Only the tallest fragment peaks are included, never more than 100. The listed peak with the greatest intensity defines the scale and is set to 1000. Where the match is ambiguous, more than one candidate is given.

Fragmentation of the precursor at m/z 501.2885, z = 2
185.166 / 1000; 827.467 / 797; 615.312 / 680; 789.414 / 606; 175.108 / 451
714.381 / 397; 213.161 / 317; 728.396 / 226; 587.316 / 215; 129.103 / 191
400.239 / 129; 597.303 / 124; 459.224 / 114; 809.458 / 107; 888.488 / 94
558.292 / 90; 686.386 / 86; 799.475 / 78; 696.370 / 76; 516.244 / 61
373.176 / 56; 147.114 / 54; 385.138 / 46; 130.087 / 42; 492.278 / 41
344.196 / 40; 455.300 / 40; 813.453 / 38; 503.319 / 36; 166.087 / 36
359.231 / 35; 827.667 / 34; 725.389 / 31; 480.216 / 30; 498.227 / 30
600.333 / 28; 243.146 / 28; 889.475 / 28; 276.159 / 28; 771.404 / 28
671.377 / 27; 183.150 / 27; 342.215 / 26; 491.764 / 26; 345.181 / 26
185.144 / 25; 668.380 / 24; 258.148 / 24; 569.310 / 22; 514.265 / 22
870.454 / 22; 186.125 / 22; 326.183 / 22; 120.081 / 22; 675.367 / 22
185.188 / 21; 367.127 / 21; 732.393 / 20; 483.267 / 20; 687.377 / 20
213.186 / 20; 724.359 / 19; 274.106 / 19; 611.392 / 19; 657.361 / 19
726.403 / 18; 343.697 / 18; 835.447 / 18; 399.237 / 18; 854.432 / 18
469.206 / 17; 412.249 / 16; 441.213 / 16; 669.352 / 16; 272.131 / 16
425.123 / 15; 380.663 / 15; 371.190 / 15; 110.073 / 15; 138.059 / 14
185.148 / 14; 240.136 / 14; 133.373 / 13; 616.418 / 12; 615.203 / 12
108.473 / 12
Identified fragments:
175.108 y2 +VG
675.367 y7
732.393 y8 +G
789.414 y9 +G
888.488 y10 +V
213.161 b2 +LV
455.300 b5 +GGK
671.377 b7 +TD
728.396 b8 +G
827.467 b9 +V
657.361 y7-H2O
714.381 y8-H2O
771.404 y9-H2O
809.458 b9-H2O
185.166 a2
799.475 a9
492.278 precursor-H2O++
186.125 int(GK)
243.146 int(GGK)
274.106 int(TDG)
342.215 int(VGGK)
344.196 int(GGKT)
345.181 int(KTD)
373.176 int(TDGV)
Top candidate: LVGGKTDGVVG [near certain, 99%]
Mods: none; Formula: C43H76N12O15; Explained intensity: 60%; Cleavages seen: 8 of 10; Protein match: Protein MutL (DEACI_0130, A0A8S0WKN9); Protein's organism: Acididesulfobacillus acetoxydans

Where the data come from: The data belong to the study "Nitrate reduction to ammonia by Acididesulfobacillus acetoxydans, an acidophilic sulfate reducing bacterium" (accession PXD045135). Source species: Acididesulfobacillus acetoxydans. Recorded for this sample: strain: DSM 29876; material: cells; medium: anoxic basal medium with glycerol and yeast extract; time: mid-exponential phase; treatment: nitrate as electron acceptor (20 mM nitrate). The peptides result from digestion with trypsin. Peptides were fragmented with HCD and the spectra were recorded on Orbitrap Exploris 480.